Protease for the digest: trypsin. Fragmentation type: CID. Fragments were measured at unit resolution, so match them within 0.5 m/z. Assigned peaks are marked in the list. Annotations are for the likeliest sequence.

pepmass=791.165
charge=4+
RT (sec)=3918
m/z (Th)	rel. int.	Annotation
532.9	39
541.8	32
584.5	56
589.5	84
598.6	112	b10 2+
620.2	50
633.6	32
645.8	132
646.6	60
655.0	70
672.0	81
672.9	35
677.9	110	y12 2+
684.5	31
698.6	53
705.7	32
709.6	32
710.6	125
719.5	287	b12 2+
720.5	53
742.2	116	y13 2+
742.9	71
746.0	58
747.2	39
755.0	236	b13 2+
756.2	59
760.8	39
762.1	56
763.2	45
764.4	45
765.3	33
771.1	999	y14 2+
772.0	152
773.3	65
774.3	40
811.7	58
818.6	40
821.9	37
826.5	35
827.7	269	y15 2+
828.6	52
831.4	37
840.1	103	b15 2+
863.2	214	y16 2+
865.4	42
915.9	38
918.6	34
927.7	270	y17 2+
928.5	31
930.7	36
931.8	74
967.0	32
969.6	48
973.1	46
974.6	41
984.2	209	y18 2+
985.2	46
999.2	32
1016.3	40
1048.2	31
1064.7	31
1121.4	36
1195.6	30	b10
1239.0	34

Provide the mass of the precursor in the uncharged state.
Applying (m/z − 1.00728) × 4 yields 3160.631 Da.

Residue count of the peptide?
It contains 28 residues.

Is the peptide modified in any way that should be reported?
No modification to report.

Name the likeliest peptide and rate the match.
  EQIEQAVRQILEAIGEDPNREGLLDTPK	0.99

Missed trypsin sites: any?
The missed-cleavage count is 2, with no cut after R8 and R20.

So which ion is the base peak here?
Ion: y14 2+. m/z: 771.1. Corresponds to the last 14 residues (GEDPNREGLLDTPK), charge 2+.